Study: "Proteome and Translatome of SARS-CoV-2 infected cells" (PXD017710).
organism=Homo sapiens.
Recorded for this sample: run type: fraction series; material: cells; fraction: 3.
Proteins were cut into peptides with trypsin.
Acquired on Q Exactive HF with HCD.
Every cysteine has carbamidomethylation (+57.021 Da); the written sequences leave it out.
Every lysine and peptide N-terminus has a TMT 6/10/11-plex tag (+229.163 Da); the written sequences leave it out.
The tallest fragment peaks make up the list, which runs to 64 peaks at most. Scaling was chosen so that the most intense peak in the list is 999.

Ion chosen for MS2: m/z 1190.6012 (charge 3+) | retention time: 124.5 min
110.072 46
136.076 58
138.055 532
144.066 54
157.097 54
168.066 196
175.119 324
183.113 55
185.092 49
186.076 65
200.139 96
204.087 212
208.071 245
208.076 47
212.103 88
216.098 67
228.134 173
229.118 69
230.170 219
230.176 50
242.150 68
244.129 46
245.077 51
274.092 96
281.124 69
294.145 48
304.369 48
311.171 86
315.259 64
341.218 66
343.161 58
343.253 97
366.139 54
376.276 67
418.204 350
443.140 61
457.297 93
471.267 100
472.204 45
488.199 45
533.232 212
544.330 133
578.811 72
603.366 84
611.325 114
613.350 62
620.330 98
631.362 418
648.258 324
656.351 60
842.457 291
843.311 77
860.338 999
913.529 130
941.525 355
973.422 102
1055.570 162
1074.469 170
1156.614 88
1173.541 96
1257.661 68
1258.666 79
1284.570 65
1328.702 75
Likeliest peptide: INSSPNVNTTASGVEDLNIIQVTIPDDDNER - 99%
PTMs: only the fixed ones
Chemical formula: C146[13C]4H246N41[15N]O58
Monoisotopic mass: 3568.7696 Da
Error: +3.4 ppm
Explained intensity: 72%
Bond coverage: 18 of 30
Protein: General transcription factor II-I (GTF2I, P78347)
Protein positions: 828-858
Neutral mass: 3568.782 Da
Residues whose order the peaks leave open: P5-N6, S12-Q21, P25-D26, N29-E30
Peaks accounted for: 860.34 = y7, 631.36 = b4, 941.53 = b7, 418.20 = y3, 648.26 = y5, 175.12 = y1, 842.46 = b6, 230.17 = cleaved tag, 533.23 = y4, 228.13 = LN internal, 1074.47 = y9, 1055.57 = b8, 544.33 = b3, 913.53 = a7, 973.42 = y8, 343.25 = b1, 200.14 = LN-CO internal, 1173.54 = y10, 457.30 = b2, 212.10 = PN internal, 1156.61 = b9, 311.17 = PNV internal, 603.37 = a4, 1258.67 = b10 M+1, 843.31 = y7-NH3, 1328.70 = b11, 229.12 = VE internal, 242.15 = IQ internal, 1257.66 = b10, 216.10 = NT internal, 341.22 = LNI internal, 1284.57 = y11-NH3, 315.26 = a1, 613.35 = b4-H2O, 443.14 = PDDD internal, 343.16 = DLN internal, 157.10 = GV internal, 245.08 = ED internal, 185.09 = SP internal, 244.13 = SGV internal, 472.20 = EDLN internal